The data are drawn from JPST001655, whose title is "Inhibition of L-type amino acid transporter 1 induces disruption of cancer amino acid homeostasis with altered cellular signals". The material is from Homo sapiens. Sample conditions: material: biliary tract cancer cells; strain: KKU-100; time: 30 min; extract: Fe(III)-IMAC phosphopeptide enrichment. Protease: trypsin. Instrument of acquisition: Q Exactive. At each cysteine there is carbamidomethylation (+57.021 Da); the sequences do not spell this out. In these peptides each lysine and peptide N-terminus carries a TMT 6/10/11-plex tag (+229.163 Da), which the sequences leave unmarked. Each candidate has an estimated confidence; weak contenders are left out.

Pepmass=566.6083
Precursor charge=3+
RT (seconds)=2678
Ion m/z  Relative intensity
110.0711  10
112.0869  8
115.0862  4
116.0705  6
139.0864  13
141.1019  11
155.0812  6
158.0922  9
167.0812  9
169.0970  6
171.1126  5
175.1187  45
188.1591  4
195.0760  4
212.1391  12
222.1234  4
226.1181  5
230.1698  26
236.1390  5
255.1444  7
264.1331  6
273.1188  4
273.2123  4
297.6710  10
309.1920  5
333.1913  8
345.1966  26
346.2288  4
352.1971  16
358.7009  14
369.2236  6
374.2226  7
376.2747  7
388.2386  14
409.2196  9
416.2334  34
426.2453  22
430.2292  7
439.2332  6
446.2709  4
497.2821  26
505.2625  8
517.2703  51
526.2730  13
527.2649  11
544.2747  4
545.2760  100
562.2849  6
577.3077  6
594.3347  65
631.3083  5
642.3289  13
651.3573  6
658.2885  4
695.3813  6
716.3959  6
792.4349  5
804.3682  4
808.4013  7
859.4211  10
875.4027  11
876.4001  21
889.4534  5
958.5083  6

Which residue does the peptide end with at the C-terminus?
R (arginine).

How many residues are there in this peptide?
The peptide has 14 residues.

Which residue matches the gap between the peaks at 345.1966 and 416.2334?
The distance between the peaks is 71.0368, which fits the residue mass of alanine (A), 71.0371.

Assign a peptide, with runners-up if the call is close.
#1 DAEPPS[Phospho]PTPAGPPR (confidence 0.99)

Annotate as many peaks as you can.
  112.0869 immonium R-NH3
  141.1019 int. PA-CO
  155.0812 int. GP
  158.0922 y(1)-NH3
  169.0970 int. PA
  175.1187 y(1)
  226.1181 int. PAG
  230.1698 intact tag
  255.1444 y(2)-NH3
  297.6710 y(6)²⁺
  345.1966 b(1)
  352.1971 y(3)-NH3
  369.2236 y(3)
  388.2386 a(2)
  409.2196 y(4)-NH3
  416.2334 b(2)
  426.2453 y(4)
  497.2821 y(5)
  527.2649 b(3)-H2O
  545.2760 b(3)
  577.3077 y(6)-NH3
  594.3347 y(6)
  642.3289 b(4)
  695.3813 y(7)
  792.4349 y(8)
  808.4013 b(6)-H3PO4
  958.5083 y(10)-H3PO4

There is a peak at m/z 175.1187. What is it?
It is y(1) at m/z 175.1187: the last residue (R), charge 1+.

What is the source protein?
Adenylate cyclase type 6 (ADCY6, O43306), residues 49 to 62.